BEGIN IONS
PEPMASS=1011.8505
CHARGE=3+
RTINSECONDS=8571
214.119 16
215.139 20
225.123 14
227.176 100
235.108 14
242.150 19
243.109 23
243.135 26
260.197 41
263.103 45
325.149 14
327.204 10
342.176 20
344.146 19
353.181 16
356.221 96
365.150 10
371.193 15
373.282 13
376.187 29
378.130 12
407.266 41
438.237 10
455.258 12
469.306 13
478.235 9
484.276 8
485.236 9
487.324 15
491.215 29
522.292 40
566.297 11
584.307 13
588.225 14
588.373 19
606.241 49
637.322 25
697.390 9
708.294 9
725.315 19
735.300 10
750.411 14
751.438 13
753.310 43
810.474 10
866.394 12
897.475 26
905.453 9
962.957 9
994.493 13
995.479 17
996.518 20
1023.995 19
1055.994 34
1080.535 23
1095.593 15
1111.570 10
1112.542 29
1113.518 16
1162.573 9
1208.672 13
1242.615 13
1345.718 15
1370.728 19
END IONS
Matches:
1. LIEIQNVLGEDM[Oxidation]DTTHLVNMYTNLLK (confidence 99%)
Precursor error: +3.2 ppm
Share of listed intensity explained: 45%
Bond coverage: 16 of 25
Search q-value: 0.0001
Protein's organism: Caenorhabditis elegans
Precursor neutral mass: 3032.530 Da
Stretches of unproven order: Q5-V7, G9-E10, M12-T15, N19-M20, L25-K26
Marked peaks:
227.176 → b2
260.197 → y2
327.204 → internal NVL
342.176 → internal QNV
353.181 → internal EIQ-H2O
356.221 → b3
371.193 → internal EIQ
373.282 → y3
455.258 → internal IQNV
469.306 → b4
484.276 → internal IEIQ
485.236 → internal EIQN
487.324 → y4
588.373 → y5
751.438 → y6
810.474 → b7
905.453 → y15++
962.957 → y16++
996.518 → y8
1023.995 → y18-CH4SO++
1055.994 → y18++
1080.535 → y19-CH4SO++
1095.593 → y9
1112.542 → y19++
1208.672 → y10
1345.718 → y11

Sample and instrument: The study covers Caenorhabditis elegans and Homo sapiens. The digesting enzyme was trypsin. Measured on Q Exactive HF (HCD).